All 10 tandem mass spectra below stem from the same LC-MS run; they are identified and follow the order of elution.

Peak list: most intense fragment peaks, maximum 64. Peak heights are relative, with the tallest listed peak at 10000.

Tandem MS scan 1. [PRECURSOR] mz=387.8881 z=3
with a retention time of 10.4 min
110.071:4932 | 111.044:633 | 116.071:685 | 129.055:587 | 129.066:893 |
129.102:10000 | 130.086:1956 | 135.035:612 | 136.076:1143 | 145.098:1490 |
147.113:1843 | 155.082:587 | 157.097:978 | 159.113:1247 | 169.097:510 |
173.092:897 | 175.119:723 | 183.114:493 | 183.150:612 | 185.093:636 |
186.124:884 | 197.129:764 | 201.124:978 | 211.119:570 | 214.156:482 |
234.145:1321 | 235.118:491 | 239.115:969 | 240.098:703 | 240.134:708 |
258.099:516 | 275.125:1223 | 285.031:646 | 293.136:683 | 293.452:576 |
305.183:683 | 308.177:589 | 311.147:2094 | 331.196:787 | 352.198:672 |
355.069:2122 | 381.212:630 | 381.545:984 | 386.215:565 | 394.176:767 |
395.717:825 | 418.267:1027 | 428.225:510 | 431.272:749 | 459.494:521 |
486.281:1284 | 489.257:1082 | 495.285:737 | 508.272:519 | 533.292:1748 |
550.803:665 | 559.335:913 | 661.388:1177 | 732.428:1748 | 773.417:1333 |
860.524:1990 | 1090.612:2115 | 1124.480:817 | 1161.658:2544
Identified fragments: 147.113 (y1 +K), 234.145 (y2 +S), 305.183 (y3 +A), 418.267 (y4 +L), 533.292 (y5 +D), 661.388 (y6 +K), 331.196 (y6(2+)), 732.428 (y7 +A), 860.524 (y8 +K), 495.285 (y9(2+) +E), 1090.612 (y10 +T), 173.092 (b2 +AT), 508.272 (b10(2+)), 129.102 (y1-H2O), 130.086 (y1-NH3), 201.124 (y4-NH3(2+)), 486.281 (y9-H2O(2+)), 155.082 (b2-H2O), 145.098 (a2)
Proposed peptides:
1) ATEKAKDLASK - firm, 99%
Taxon: Homo sapiens

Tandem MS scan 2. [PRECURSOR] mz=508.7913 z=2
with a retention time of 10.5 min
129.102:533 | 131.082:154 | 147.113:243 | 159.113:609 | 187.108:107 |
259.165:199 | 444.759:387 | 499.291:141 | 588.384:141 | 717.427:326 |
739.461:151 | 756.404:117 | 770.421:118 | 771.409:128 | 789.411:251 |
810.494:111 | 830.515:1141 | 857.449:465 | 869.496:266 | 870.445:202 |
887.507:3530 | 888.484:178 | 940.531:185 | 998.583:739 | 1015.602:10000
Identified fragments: 147.113 (y1 +K), 789.411 (y7), 888.484 (y8 +V), 771.409 (b7), 129.102 (y1-H2O)
Proposed peptides:
1) KVQTANEVK - good, 90%
Taxon: Homo sapiens

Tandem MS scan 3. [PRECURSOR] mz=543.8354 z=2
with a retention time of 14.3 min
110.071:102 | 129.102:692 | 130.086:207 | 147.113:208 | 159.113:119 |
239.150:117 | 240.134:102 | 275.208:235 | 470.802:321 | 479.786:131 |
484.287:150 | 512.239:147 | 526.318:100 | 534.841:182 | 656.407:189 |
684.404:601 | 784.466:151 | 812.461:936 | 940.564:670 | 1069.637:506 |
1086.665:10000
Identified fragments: 147.113 (y1 +K), 275.208 (y2 +K), 684.404 (b6), 812.461 (b7 +Q), 940.564 (b8 +K), 129.102 (y1-H2O), 130.086 (y1-NH3), 239.150 (b2-NH3), 656.407 (a6), 784.466 (a7), 1086.665 (precursor)
Proposed peptides:
1) RVLESVQKK - good, 90%
Taxon: Homo sapiens

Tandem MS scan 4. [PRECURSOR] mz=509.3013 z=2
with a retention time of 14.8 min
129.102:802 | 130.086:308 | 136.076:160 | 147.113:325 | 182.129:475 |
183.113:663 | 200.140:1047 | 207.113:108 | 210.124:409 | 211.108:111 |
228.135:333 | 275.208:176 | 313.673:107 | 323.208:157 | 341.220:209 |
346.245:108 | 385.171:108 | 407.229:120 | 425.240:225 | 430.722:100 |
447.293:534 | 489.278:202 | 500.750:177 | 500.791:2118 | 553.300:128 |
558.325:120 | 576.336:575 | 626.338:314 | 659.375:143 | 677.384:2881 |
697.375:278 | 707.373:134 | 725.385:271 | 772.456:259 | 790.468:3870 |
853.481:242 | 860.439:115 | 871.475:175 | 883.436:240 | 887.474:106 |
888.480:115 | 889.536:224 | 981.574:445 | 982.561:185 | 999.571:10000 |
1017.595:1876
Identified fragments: 147.113 (y1 +K), 275.208 (y2 +K), 346.245 (y3 +A), 447.293 (y4 +T), 576.336 (y5 +E), 677.384 (y6 +T), 790.468 (y7 +I), 889.536 (y8 +V), 228.135 (b2 +QV), 341.220 (b3 +I), 129.102 (y1-H2O), 130.086 (y1-NH3), 558.325 (y5-H2O), 659.375 (y6-H2O), 772.456 (y7-H2O), 210.124 (b2-H2O), 211.108 (b2-NH3), 323.208 (b3-H2O), 425.240 (b4-NH3), 553.300 (b5-H2O), 725.385 (b7-H2O), 853.481 (b8-H2O), 200.140 (a2), 500.791 (precursor-NH3(2+)), 1017.595 (precursor)
Proposed peptides:
1) QVITETAKK - firm, 99%
Taxon: Homo sapiens

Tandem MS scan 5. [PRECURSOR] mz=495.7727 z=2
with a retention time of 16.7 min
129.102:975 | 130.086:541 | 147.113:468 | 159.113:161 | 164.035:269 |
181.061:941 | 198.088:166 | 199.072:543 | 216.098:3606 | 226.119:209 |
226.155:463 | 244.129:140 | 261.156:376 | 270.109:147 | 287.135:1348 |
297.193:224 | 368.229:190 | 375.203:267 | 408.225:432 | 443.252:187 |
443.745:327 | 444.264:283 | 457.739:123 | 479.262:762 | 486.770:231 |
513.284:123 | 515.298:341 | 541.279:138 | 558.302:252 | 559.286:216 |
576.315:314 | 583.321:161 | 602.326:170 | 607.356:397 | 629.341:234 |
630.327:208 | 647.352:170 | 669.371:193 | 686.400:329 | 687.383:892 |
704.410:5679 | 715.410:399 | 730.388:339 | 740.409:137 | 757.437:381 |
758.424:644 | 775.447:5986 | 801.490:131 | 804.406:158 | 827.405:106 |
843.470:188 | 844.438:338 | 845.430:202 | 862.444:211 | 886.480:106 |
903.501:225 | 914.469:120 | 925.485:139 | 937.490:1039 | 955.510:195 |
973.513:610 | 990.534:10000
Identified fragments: 147.113 (y1 +K), 261.156 (y2 +N), 408.225 (y3 +F), 479.262 (y4 +A), 607.356 (y5 +K), 704.410 (y6 +P), 775.447 (y7 +A), 903.501 (y8 +Q), 216.098 (b2 +SQ), 287.135 (b3 +A), 583.321 (b6 +PKA), 730.388 (b7 +F), 844.438 (b8 +N), 129.102 (y1-H2O), 130.086 (y1-NH3), 244.129 (y2-NH3), 687.383 (y6-NH3), 758.424 (y7-NH3), 886.480 (y8-NH3), 443.745 (y8-NH3(2+)), 198.088 (b2-H2O), 199.072 (b2-NH3), 270.109 (b3-NH3), 827.405 (b8-NH3), 486.770 (precursor-H2O(2+)), 990.534 (precursor), 226.155 (int. PK), 297.193 (int. APK), 368.229 (int. APKA), 444.264 (int. PKAF), 558.302 (int. PKAFN)
Proposed peptides:
1) SQAPKAFNK - firm, 99%
Taxon: Homo sapiens

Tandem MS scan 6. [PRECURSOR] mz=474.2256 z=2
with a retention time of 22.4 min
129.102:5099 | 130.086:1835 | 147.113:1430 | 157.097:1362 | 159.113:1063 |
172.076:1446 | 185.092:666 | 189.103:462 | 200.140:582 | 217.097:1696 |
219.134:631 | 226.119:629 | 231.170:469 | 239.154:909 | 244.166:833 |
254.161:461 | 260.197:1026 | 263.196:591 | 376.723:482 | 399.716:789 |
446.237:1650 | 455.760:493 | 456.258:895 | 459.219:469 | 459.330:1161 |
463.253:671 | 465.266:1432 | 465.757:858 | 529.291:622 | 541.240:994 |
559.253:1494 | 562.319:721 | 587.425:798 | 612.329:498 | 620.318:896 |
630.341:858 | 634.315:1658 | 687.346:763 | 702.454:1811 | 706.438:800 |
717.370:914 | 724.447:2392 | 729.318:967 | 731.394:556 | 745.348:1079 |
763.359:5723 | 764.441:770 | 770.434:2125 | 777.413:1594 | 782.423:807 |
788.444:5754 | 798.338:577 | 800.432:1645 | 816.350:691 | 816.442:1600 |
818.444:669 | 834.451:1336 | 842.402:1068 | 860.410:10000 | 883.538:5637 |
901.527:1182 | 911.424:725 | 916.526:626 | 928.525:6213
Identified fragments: 219.134 (y2 +SL), 634.315 (y6), 763.359 (y7 +E), 860.410 (y8 +P), 185.092 (b2 +SP), 729.318 (b7), 816.350 (b8 +S), 745.348 (y7-H2O), 842.402 (y8-H2O), 798.338 (b8-H2O), 157.097 (a2)
Proposed peptides:
1) SPEDRGSSL - firm, 99%
Taxon: Homo sapiens

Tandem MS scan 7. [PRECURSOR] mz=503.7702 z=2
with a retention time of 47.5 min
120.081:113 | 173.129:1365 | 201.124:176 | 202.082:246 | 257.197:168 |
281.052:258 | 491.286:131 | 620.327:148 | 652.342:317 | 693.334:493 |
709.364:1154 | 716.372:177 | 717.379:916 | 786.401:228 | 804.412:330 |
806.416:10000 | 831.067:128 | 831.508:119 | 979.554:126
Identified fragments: 652.342 (y5), 709.364 (y6 +G), 806.416 (y7 +P), 201.124 (b2 +TV), 173.129 (a2), 202.082 (int. NS)
Proposed peptides:
1) TVPGYRNSL - good, 90%
Taxon: Homo sapiens

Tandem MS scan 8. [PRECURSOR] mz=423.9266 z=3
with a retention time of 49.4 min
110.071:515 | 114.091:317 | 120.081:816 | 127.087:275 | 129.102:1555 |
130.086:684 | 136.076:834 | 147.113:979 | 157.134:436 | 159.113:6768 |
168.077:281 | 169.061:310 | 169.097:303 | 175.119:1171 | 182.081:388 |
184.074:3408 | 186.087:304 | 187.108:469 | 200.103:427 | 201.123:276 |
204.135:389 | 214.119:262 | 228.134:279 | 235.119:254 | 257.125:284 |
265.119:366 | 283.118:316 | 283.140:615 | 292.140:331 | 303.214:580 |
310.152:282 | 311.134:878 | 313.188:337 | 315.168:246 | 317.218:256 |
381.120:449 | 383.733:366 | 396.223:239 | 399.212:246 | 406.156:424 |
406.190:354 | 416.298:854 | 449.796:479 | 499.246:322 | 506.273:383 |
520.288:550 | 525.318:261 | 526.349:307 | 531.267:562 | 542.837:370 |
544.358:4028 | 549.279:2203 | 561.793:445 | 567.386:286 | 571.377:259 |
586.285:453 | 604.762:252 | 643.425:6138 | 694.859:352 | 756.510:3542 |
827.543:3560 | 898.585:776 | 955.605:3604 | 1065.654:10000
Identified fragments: 175.119 (y1 +R), 303.214 (y2 +K), 416.298 (y3 +I), 544.358 (y4 +Q), 643.425 (y5 +V), 756.510 (y6 +L), 827.543 (y7 +A), 898.585 (y8 +A), 449.796 (y8(2+)), 955.605 (y9 +G), 187.108 (b2 +SV), 315.168 (b3 +Q), 526.349 (y4-H2O), 169.097 (b2-H2O), 159.113 (a2), 186.087 (int. QG), 200.103 (int. GAA), 228.134 (int. VQ), 257.125 (int. QGA), 313.188 (int. GAAL)
Proposed peptides:
1) SVQGAALVQIKR - firm, 99%
Taxon: Homo sapiens

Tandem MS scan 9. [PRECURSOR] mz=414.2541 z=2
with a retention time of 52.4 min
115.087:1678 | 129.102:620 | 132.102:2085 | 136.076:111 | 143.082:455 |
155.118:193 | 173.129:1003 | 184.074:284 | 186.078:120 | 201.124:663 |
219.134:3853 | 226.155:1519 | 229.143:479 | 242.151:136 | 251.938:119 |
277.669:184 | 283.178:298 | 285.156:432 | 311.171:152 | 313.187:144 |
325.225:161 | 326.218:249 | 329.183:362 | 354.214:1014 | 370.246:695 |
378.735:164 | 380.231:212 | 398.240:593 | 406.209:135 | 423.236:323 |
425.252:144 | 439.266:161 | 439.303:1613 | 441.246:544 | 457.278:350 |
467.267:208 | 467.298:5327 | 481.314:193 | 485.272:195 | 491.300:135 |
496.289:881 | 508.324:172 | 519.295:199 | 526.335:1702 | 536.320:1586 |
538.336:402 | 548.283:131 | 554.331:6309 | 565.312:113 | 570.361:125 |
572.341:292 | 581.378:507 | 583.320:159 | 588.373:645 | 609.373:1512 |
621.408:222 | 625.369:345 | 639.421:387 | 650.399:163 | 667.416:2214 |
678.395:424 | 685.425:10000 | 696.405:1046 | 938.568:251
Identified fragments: 132.102 (y1 +L), 219.134 (y2 +S), 588.373 (y6), 685.425 (y7 +P), 378.735 (y8(2+) +A), 143.082 (b2 +AA), 425.252 (b5 +PKG), 496.289 (b6 +A), 609.373 (b7 +L), 696.405 (b8 +S), 201.124 (y2-H2O), 570.361 (y6-H2O), 667.416 (y7-H2O), 678.395 (b8-H2O), 115.087 (a2), 581.378 (a7), 226.155 (int. PK), 242.151 (int. GAL), 283.178 (int. PKG), 329.183 (int. GALS), 354.214 (int. APKG), 370.246 (int. KGAL), 467.298 (int. PKGAL), 554.331 (int. PKGALS)
Proposed peptides:
1) AAPKGALSL - firm, 99%
Taxon: Homo sapiens

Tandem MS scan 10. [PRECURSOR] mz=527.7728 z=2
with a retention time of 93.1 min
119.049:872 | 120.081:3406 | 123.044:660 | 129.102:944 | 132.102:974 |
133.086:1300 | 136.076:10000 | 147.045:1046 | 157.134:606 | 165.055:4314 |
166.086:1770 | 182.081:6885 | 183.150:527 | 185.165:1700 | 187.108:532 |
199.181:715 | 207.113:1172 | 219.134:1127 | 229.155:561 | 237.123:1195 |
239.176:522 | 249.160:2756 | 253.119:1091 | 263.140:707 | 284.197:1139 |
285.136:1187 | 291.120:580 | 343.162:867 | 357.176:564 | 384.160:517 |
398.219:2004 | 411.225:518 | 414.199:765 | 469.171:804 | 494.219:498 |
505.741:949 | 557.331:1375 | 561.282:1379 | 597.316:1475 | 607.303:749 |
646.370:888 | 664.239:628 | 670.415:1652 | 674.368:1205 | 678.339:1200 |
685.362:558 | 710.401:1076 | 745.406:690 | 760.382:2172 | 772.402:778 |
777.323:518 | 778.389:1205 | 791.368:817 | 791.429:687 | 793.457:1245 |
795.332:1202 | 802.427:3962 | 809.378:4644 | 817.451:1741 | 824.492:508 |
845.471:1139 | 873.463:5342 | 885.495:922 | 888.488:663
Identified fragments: 182.081 (y1 +Y), 253.119 (y2 +A), 778.389 (y7), 561.282 (b4), 674.368 (b5 +I), 745.406 (b6 +A), 802.427 (b7 +G), 873.463 (b8 +A), 249.160 (a2), 646.370 (a5), 845.471 (a8), 398.219 (int. LFH), 120.081 (Imm-F), 136.076 (Imm-Y)
Proposed peptides:
1) YLFHIAGAY - firm, 99%
Taxon: Homo sapiens

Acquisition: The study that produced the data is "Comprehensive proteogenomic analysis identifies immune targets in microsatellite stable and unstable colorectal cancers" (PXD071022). The sample comes from Homo sapiens. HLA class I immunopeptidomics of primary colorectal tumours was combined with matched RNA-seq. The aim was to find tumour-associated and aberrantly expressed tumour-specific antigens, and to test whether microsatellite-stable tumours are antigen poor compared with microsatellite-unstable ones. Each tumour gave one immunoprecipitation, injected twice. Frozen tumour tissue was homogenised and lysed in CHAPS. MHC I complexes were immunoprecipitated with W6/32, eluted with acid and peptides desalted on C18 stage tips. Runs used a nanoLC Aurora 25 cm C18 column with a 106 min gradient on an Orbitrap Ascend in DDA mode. Conditions of this sample: material: primary tumor tissue (colon); clinical group: colorectal adenocarcinoma; extract: HLA class I peptides (W6/32 immunoprecipitation). A protease was not used on the sample before the peptides were measured. Spectra were acquired on Orbitrap Ascend.